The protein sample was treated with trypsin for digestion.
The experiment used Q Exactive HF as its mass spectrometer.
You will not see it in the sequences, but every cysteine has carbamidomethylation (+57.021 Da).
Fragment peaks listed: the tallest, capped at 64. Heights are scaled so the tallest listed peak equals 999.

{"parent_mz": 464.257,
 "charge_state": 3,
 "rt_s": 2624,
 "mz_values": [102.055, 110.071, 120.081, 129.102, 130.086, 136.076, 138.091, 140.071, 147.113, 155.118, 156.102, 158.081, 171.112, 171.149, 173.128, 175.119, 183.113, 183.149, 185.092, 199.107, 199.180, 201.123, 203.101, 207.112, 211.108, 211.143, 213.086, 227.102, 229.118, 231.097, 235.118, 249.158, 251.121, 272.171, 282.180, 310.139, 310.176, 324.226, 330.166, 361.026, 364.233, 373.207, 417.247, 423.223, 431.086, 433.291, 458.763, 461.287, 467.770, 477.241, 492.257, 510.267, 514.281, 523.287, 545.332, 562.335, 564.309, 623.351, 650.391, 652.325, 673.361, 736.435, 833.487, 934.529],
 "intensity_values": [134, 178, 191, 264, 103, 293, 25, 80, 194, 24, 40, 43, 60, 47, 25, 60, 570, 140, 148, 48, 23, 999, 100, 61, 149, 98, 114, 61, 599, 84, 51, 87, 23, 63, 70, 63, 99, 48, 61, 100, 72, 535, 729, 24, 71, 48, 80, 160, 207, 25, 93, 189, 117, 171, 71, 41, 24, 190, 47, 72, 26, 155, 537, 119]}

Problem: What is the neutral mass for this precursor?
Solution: M = (m/z − 1.00728) × 3 = 1389.749 Da.

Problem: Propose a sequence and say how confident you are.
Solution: EVVETPLLHPEK
ID confidence: almost certain

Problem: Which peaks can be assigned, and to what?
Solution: y1+ = 147.113; y3+ = 373.207; y4+ = 510.267; y5+ = 623.351; y6+ = 736.435; y7+ = 833.487; y7++ = 417.247; y8+ = 934.529; y8++ = 467.770; b2+ = 229.118; y1-H2O+ = 129.102; y1-NH3+ = 130.086; y4-H2O+ = 492.257; y8-H2O++ = 458.763; y9-H2O++ = 523.287; b2-H2O+ = 211.108; b3-H2O+ = 310.176; a1+ = 102.055; a2+ = 201.123; TP-CO internal = 171.112; PL-CO internal = 183.149; TP internal = 199.107; ET-CO internal = 203.101; PL internal = 211.143; ET-H2O internal = 213.086; PE internal = 227.102; ET internal = 231.097; HP internal = 235.118; PLL internal = 324.226; VET internal = 330.166; LLH internal = 364.233; PLLH internal = 461.287; imm(H) = 110.071

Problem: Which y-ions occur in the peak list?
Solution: y1, y3, y4, y5, y6, y7 and y8.

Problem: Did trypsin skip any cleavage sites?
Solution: The peptide contains none.